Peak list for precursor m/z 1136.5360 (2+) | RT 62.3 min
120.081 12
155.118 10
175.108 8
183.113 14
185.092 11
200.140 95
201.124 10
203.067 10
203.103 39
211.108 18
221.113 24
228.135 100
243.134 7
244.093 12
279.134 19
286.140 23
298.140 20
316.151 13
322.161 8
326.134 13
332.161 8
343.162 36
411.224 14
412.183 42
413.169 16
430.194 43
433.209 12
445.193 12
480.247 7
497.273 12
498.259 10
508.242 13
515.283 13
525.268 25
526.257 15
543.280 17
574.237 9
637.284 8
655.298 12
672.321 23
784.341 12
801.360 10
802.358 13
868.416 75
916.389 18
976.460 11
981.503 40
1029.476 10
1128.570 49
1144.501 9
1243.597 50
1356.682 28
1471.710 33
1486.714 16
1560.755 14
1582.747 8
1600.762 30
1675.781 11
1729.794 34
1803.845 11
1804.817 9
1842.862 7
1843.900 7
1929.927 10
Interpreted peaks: 228.135 [b_2], 200.140 [a_2], 868.416 [y_7], 1243.597 [y_10], 1128.570 [y_9], 430.194 [b_4], 412.183 [b_4-H2O], 981.503 [y_8], 203.103 [y_2-H2O], 343.162 [b_3], 1729.794 [y_14], 1471.710 [y_12], 1600.762 [y_13], 1356.682 [y_11], 525.268 [b_5-H2O], 221.113 [y_2], 672.321 [b_6], 298.140 [int. LDS-H2O], 211.108 [b_2-NH3], 916.389 [b_8], 543.280 [b_5], 413.169 [b_4-NH3], 526.257 [b_5-NH3], 183.113 [int. SL-H2O], 1560.755 [b_13], 515.283 [a_5], 316.151 [int. LDS], 326.134 [b_3-NH3], 244.093 [int. DQ], 445.193 [int. DSLE], 655.298 [b_6-NH3], 784.341 [b_7-NH3], 120.081 [imm(F)], 1803.845 [b_15], 1675.781 [b_14], 1029.476 [b_9], 201.124 [int. SL], 203.067 [int. DS], 1929.927 [y_16], 801.360 [b_7], 1144.501 [b_10], 322.161 [y_3], 1582.747 [y_13-H2O], 243.134 [int. LE]
Suggested sequence: NLDSLEEDLDFLRDQFTTT (0.99)
Error: +1.4 ppm
Backbone bonds with an ion: 16 of 18
Protein match: Prefoldin subunit 3 (VBP1, P61758)
Protein positions: 154-172
Taxon: Homo sapiens
Observed mass: 2271.057 Da

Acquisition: Derived from Homo sapiens. The fragments were produced by HCD.